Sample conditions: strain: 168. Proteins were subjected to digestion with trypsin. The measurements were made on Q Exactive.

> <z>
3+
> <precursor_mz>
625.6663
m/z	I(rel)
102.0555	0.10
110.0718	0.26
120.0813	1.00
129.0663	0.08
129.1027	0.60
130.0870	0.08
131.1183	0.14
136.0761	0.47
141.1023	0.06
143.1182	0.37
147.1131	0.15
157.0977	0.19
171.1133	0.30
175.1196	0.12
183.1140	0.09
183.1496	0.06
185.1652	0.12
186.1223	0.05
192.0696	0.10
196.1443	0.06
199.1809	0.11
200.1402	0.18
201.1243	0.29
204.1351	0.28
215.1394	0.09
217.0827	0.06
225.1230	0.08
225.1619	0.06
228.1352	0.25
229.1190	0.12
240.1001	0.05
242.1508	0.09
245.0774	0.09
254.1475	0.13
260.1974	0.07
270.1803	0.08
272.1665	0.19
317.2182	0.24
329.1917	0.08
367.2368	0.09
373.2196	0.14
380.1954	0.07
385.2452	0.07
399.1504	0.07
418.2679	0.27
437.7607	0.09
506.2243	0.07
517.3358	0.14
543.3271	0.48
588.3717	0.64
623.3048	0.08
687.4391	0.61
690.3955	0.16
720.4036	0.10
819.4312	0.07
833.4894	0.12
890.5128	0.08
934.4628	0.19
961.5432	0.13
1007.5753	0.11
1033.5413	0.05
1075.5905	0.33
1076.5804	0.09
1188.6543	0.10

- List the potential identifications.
  GLVTTQELVDEFGITPR
Conf.: 99%

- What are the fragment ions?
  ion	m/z
immonium F	120.0813
y5	543.3271
a2	143.1182
b2	171.1133
y8	934.4628
y6	690.3955
y3	373.2196
y1	175.1196
immonium E	102.0555
b3	270.1803
y7	819.4312
y9	1033.5413

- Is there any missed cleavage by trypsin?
  No missed cleavages.

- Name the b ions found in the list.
  b2 and b3.

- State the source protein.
  Uncharacterized HTH-type transcriptional regulator YtzE (ytzE, O32067), residues 23 to 39.

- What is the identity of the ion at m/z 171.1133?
  The signal at m/z 171.1133 is annotated b2: the first 2 residues (GL), charge 1+.